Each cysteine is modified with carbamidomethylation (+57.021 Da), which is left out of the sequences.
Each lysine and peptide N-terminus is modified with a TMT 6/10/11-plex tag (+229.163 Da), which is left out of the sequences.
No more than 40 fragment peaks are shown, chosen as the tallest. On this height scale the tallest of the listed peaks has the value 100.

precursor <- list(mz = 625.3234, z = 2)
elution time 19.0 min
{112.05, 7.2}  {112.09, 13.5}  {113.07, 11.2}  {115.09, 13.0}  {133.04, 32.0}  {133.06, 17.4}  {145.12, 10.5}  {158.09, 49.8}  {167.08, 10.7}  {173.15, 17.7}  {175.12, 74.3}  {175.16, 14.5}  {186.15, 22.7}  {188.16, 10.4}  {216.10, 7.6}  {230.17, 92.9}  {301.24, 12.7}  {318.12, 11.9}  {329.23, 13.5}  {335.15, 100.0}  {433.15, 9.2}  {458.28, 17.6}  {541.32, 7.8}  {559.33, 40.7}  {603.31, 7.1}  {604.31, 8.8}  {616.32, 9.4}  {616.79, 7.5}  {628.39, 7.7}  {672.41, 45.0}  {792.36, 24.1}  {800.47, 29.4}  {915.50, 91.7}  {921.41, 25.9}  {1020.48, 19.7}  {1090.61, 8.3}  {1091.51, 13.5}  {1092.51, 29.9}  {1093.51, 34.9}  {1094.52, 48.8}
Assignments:
- 175.12: y1+
- 335.15: y2+
- 792.36: y6+
- 921.41: y7+
- 329.23: b1+
- 458.28: b2+
- 559.33: b3+
- 672.41: b4+
- 800.47: b5+
- 915.50: b6+
- 158.09: y1-NH3+
- 318.12: y2-NH3+
- 433.15: y3-NH3+
- 541.32: b3-H2O+
- 301.24: a1+
- 616.32: precursor-H2O++
- 112.09: Imm-R-NH3
- 133.04: Imm-C(cam)
- 230.17: tag ion
Match: VETLQDCR
How sure: 99%
Calculated monoisotopic mass: 1248.6335 Da
Bond coverage: 7 of 7
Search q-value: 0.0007
Measured neutral mass: 1248.632 Da
Order not shown by the fragments: none

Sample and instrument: EVs isolated from culture medium; proteins extracted with an exosome protein kit, reduced with DTT, alkylated with iodoacetamide, trypsin digested, C18 desalted, TMT labelled, HPLC fractionated, LC-MS/MS, MaxQuant. Sample details: organism: Haematococcus pluvialis; material: extracellular vesicles from culture medium; treatment: high light (350 µmol/m2/s) and sodium acetate (45 mM) stress; extract: exosome protein extraction kit, tryptic peptides; method: TMT labelling, HPLC fractionation, LC-MS/MS. Protease used: trypsin.